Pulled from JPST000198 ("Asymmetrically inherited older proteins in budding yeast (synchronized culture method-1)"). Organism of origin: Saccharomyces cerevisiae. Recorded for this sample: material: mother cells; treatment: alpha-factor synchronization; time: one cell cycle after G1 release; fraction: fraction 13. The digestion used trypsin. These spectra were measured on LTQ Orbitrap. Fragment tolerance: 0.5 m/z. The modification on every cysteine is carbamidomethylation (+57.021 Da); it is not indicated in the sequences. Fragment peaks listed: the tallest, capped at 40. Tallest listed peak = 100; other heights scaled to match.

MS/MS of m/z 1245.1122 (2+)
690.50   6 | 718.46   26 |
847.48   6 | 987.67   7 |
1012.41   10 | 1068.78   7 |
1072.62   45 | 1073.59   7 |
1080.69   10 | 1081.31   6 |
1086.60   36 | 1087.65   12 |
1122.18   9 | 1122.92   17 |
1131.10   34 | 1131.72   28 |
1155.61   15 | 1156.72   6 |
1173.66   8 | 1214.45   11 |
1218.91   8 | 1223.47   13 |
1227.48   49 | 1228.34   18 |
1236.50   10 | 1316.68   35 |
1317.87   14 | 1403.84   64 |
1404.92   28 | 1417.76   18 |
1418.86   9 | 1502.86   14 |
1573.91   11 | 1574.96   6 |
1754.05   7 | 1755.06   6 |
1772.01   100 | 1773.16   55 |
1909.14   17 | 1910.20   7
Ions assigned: a6 690.50 | b6 718.46 | y9 847.48 | b9 987.67 | y21^2+ 1012.41 | b10-H2O 1068.78 | y12 1072.62 | y12 isotope 1073.59 | y22^2+ 1080.69 | b10 1086.60 | b10 isotope 1087.65 | y23-H2O^2+ 1122.18 | y23^2+ 1131.10 | b11-H2O 1155.61 | b11 1173.66 | parent-H2O^2+ 1236.50 | y14 1316.68 | y14 isotope 1317.87 | y15 1403.84 | y15 isotope 1404.92 | b13 1417.76 | b13 isotope 1418.86 | y16 1502.86 | y17 1573.91 | y17 isotope 1574.96 | y19-H2O 1754.05 | y19 1772.01 | y19 isotope 1773.16 | y20 1909.14 | y20 isotope 1910.20
Peptide candidates:
  VETHNHPTAVSPFPGAATGSGGEIR (confidence 0.90)
Theoretical neutral mass: 2488.2095 Da
Precursor mass error: +0.1 ppm
Bonds covered: 11 of 24
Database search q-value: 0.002
Source protein: Phosphoribosylformylglycinamidine synthase (ADE6, P38972)
Location: 331-355